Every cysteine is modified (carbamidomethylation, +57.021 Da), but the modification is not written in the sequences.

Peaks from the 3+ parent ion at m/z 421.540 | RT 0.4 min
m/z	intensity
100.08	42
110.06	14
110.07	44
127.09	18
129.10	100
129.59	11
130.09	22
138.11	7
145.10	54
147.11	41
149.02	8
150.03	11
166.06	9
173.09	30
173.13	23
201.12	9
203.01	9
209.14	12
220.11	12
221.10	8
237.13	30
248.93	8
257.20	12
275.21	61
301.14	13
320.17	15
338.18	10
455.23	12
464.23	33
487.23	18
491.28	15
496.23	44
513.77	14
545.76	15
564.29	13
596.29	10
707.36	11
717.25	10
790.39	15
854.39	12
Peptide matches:
#1 ATVHM(+15.99)SETDKK | 99%
Modifications: oxidation on M5 | Chemical formula: C51H87N15O20S | Monoisotopic mass: 1261.5973 Da | Share of listed intensity explained: 80% | Bond coverage: 8 of 10 | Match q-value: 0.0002 | Residues the ladder does not order: S6-E7, T8-D9
What each peak is: 110.07 is immonium H, 129.10 is y1-H2O, 129.59 is y2-NH3^2, 130.09 is y1-NH3, 138.11 is y2^2, 145.10 is a2, 147.11 is y1, 173.09 is b2, 173.13 is int TV-CO, 201.12 is int TV, 209.14 is int VH-CO, 237.13 is int VH, 257.20 is y2-H2O, 275.21 is y2, 320.17 is int TVH-H2O, 338.18 is int TVH, 464.23 is y8-CH4SO^2, 487.23 is y8-H2O^2, 491.28 is y4, 496.23 is y8^2, 513.77 is y9-CH4SO^2, 545.76 is y9^2, 564.29 is y10-CH4SO^2, 596.29 is y10^2, 707.36 is y6, 790.39 is y7-CH4SO, 854.39 is y7

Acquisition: Taxonomy: Salmo salar. The sample: material: blood serum. Proteins were subjected to digestion with trypsin. Precursors were fragmented using HCD; instrument: Q Exactive.